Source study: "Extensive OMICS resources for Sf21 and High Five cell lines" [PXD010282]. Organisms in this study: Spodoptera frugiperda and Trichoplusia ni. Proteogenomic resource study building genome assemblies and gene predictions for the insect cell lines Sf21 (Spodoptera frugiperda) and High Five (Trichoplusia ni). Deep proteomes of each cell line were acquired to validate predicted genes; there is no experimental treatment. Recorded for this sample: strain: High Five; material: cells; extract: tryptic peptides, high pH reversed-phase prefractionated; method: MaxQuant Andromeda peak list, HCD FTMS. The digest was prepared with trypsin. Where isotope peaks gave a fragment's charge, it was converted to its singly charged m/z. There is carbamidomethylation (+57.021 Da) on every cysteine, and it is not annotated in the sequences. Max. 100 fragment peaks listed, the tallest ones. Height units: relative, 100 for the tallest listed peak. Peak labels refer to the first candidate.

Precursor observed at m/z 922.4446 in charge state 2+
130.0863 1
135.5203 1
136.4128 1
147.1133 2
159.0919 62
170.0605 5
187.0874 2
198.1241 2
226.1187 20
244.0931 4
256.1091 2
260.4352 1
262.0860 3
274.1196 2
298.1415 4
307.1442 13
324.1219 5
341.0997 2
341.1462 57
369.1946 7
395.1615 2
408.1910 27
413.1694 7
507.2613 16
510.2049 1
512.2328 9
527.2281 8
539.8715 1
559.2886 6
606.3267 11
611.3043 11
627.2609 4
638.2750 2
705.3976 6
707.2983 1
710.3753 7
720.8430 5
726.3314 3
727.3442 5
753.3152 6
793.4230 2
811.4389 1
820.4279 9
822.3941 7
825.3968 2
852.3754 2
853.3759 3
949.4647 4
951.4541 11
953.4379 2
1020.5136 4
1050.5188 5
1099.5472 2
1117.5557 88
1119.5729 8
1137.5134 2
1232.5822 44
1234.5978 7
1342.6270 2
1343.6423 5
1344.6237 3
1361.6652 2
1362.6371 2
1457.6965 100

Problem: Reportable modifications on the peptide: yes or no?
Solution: None.

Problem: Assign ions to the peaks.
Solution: y1 +K 147.1133, y2 +C 307.1442, y3 +T 408.1910, y4 +V 507.2613, y5 +V 606.3267, y6 +V 705.3976, y7 +D 820.4279, y8 +E 949.4647, y9 +A 1020.5136, y10 +P 1117.5557, y10²⁺ 559.2886, y11 +D 1232.5822, y13 +PQ 1457.6965, y14²⁺ +W 822.3941, b6 727.3442, y1-NH3 130.0863, y10-H2O 1099.5472, y12-H2O 1342.6270, y13-NH3²⁺ 720.8430, b3-H2O 369.1946, internal-PQ-CO 198.1241, internal-PQ 226.1187, internal-QD 244.0931, internal-SW-H2O 256.1091, internal-TC 262.0860, internal-SW 274.1196, internal-PAE 298.1415, internal-PQD 341.1462, internal-DPAE 413.1694, internal-PAEDV 512.2328, internal-WPQD 527.2281, internal-PAEDVV 611.3043, internal-PQDPAE 638.2750, immonium W 159.0919

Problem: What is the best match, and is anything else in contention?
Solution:
1) ISWPQDPAEDVVVTCK - 99%

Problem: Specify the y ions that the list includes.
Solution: y1, y2, y3, y4, y5, y6, y7, y8, y9, y10, y11, y13 and y14.

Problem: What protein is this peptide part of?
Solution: Protein anon-37Cs-like isoform X1 (LOC113508941, A0A7E5X3Y2, Trichoplusia ni), residues 245 to 260.

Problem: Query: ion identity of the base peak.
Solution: The signal at m/z 1457.6965 corresponds to y13, namely the last 13 residues (PQDPAEDVVVTCK), charge 1+.

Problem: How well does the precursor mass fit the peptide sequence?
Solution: Theory gives m/z 922.4484; the error is then -4.1 ppm.